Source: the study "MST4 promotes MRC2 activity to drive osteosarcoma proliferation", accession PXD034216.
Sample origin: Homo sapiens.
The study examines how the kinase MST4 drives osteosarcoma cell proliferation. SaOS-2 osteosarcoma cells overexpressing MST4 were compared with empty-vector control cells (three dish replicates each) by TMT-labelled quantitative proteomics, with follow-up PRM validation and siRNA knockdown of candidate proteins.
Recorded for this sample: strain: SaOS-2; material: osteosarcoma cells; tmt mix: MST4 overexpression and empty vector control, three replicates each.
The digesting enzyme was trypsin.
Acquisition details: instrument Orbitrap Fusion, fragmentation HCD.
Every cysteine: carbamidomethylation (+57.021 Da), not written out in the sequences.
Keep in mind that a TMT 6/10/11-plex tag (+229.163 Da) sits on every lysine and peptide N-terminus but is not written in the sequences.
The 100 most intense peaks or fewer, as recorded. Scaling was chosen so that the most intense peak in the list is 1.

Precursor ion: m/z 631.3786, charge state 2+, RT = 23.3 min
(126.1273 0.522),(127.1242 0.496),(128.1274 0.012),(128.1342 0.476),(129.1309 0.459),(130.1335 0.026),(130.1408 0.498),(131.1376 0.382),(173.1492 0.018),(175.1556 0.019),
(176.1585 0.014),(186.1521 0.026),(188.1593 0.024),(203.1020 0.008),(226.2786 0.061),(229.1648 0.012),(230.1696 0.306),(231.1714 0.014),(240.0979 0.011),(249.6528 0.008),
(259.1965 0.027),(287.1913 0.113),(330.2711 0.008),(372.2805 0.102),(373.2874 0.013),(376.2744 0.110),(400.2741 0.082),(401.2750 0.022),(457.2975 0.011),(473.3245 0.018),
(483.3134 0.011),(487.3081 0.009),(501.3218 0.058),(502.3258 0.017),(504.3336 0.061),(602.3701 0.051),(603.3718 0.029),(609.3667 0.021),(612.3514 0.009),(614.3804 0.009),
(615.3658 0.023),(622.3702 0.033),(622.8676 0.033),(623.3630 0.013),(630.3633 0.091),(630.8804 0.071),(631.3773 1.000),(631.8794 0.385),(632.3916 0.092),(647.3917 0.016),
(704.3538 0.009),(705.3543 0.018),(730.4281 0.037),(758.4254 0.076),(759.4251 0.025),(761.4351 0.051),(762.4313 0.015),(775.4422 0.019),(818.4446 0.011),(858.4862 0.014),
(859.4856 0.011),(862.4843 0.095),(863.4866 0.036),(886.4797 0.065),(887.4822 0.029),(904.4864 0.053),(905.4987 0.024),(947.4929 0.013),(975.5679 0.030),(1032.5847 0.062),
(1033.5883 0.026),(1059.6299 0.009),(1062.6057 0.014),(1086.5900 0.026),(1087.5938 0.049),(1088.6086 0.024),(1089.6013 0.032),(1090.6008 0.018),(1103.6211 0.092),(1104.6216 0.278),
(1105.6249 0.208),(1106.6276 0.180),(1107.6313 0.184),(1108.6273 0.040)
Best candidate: GITEQQK (0.95)
Modified residues: only the fixed ones | Molecular formula: C49[13C]8H98N12[15N]2O17 | Theoretical neutral mass: 1260.7443 Da | Precursor error: -1.3 ppm | Explained intensity: 74% | From protein: X-ray repair cross-complementing protein 5 (XRCC5, P13010) | Organism: Homo sapiens | Observed mass: 1260.743 Da | Residues whose order the peaks leave open: E4-Q5
Assigned peaks:
ion	m/z
reporter ion	126.1273
reporter ion	127.1242
reporter ion	128.1274
reporter ion	128.1342
reporter ion	129.1309
reporter ion	130.1335
reporter ion	130.1408
reporter ion	131.1376
intact tag	230.1696
intact tag iso1	231.1714
a1+	259.1965
b1+	287.1913
a2+	372.2805
a2+ iso1	373.2874
y1+	376.2744
b2+	400.2741
b2+ iso1	401.2750
a3+	473.3245
b3-H2O+	483.3134
y2-NH3+	487.3081
b3+	501.3218
b3+ iso1	502.3258
y2+	504.3336
b4-H2O+	612.3514
y3-H2O+	614.3804
y3-NH3+	615.3658
precursor-H2O++	622.3702
precursor-NH3++	622.8676
precursor++	631.3773
precursor++ iso1	631.8794
a5+	730.4281
b5+	758.4254
b5+ iso1	759.4251
y4+	761.4351
a6+	858.4862
a6+ iso1	859.4856
y5+	862.4843
y5+ iso1	863.4866
b6+	886.4797
b6+ iso1	887.4822
y6+	975.5679